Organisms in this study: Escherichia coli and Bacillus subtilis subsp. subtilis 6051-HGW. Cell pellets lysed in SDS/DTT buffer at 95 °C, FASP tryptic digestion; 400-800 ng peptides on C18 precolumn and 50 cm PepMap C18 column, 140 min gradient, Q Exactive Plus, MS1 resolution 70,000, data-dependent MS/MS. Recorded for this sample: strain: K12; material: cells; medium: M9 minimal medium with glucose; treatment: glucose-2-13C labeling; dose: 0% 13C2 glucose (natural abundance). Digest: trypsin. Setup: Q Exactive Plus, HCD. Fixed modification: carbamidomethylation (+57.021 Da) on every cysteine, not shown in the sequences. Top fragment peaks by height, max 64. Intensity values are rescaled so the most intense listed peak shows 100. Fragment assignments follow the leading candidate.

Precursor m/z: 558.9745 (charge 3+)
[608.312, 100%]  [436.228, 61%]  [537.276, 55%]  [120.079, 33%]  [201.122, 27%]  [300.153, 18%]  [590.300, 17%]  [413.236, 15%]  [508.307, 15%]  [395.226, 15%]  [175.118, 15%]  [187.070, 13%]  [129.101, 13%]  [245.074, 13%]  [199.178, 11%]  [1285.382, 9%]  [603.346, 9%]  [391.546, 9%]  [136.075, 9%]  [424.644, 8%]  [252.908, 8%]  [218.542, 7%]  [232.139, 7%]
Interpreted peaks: 120.08 Imm-F; 175.12 y1; 187.07 b2; 232.14 y2; 245.07 internal-DE; 300.15 b3; 395.23 b4-H2O; 413.24 b4; 436.23 y4; 508.31 b5-H2O; 537.28 y5; 590.30 y6-H2O; 608.31 y6
Best hit: EGILLIADEIATGFGR
Chance of being right: 0.99
Close rivals: n/a
Chemical formula: C75H123N19O24; Calculated mass: 1673.8988 Da; Explained intensity: 78%; Bonds covered: 8 of 15; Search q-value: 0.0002; Protein match: Adenosylmethionine-8-amino-7-oxononanoate aminotransferase (bioA, P12995); Protein positions: 238-253; Neutral mass: 1673.902 Da